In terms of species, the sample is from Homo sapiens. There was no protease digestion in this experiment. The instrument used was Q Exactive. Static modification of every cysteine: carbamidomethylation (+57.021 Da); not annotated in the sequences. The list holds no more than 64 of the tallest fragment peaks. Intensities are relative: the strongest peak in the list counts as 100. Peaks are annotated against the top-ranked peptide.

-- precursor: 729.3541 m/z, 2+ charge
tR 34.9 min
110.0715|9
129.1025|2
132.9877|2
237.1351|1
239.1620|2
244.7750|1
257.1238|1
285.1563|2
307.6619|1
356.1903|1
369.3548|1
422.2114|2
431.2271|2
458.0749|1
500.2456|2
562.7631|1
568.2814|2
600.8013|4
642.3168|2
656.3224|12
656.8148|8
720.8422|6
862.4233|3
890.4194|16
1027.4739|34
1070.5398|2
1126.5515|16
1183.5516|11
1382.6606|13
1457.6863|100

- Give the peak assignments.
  {"y5": 431.23, "y6 +H": 568.28, "b7": 890.42, "b8 +H": 1027.47, "b9 +V": 1126.55, "b10 +G": 1183.55, "b11²⁺ +Q": 656.32, "b12 +A": 1382.66, "y3-H2O": 257.12, "a7": 862.42, "prec-NH3²⁺": 720.84, "prec": 1457.69, "int HV": 237.14, "int VGQ": 285.16, "int VGQA": 356.19, "int HVGQ": 422.21, "immonium H": 110.07}

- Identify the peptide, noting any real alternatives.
  MRECISIHVGQAG
P(correct): 0.99
Runners-up: none